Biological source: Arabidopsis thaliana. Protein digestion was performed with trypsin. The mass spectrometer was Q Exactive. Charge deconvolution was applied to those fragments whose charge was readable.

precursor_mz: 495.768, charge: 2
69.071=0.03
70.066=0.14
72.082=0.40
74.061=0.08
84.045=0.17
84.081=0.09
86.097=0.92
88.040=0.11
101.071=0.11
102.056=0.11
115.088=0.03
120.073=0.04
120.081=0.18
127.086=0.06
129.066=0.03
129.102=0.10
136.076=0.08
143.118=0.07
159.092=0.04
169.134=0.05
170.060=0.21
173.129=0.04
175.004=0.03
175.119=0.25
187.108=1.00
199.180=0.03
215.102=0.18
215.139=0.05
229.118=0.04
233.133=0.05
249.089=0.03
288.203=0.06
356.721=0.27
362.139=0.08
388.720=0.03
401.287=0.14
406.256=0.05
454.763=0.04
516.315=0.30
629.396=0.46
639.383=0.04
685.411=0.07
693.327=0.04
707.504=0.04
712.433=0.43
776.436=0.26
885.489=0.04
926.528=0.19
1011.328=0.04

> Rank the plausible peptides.
DVM(ox)LDLLR, probability 99%

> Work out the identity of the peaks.
72.082 immonium V; 86.097 immonium L/I; 88.040 a1; 175.119 y1; 187.108 a2; 215.102 b2; 229.118 int. LD; 288.203 y2; 356.721 y6-CH4SO^2; 362.139 b3; 388.720 y6^2; 401.287 y3; 516.315 y4; 629.396 y5; 712.433 y6-CH4SO; 776.436 y6

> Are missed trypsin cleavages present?
The peptide contains none.

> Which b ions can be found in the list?
b2 and b3.

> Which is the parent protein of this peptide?
Glucose-1-phosphate adenylyltransferase small subunit, chloroplastic (APS1, P55228), residues 307 to 314; it is shared, with other genes numbering 3.

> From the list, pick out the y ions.
y1, y2, y3, y4, y5 and y6.